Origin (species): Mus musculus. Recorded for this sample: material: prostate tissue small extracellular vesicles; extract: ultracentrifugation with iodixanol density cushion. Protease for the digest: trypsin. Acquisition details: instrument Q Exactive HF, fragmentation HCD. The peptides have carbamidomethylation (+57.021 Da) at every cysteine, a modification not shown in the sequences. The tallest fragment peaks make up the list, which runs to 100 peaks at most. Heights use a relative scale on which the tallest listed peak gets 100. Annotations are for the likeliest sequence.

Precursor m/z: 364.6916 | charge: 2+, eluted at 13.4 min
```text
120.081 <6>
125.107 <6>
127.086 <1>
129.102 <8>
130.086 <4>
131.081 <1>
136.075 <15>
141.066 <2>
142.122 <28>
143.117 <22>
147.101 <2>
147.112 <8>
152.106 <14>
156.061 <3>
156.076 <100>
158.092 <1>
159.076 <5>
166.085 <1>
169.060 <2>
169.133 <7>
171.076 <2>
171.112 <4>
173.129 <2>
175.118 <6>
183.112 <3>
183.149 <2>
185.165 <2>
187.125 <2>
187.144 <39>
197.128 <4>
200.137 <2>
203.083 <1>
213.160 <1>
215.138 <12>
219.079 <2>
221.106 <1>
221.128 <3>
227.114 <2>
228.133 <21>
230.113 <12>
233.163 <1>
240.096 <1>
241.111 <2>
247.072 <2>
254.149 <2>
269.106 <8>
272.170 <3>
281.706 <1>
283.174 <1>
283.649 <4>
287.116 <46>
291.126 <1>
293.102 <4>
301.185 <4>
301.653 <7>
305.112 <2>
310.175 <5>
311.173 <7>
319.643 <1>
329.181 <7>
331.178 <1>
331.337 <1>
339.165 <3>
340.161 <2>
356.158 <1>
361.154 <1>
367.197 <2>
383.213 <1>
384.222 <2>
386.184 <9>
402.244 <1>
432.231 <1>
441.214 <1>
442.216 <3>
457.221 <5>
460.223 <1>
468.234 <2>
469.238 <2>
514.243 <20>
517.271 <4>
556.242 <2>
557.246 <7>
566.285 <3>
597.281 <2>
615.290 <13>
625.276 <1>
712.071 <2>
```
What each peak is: y(1) +H (156.076) | y(2) +M (287.116) | y(3) +V (386.184) | y(4) +A (457.221) | y(5) +G (514.243) | y(6) +T (615.290) | b(2) +LT (215.138) | y(2)-H2O (269.106) | y(6)-H2O (597.281) | b(2)-H2O (197.128) | b(3)-H2O (254.149) | a(2) (187.144) | internal TG-CO (131.081) | internal TG-H2O (141.066) | internal AV-CO (143.117) | internal TG (159.076) | internal AV (171.112) | internal GAV (228.133) | internal TGA (230.113) | internal TGAV (329.181)
Potential peptides: {"LTGAVMH": "99%"}
Modifications: none
Chemical formula: C31H53N9O9S
Matched intensity: 59%
Bond coverage: 6 of 6
Order taken from the database: none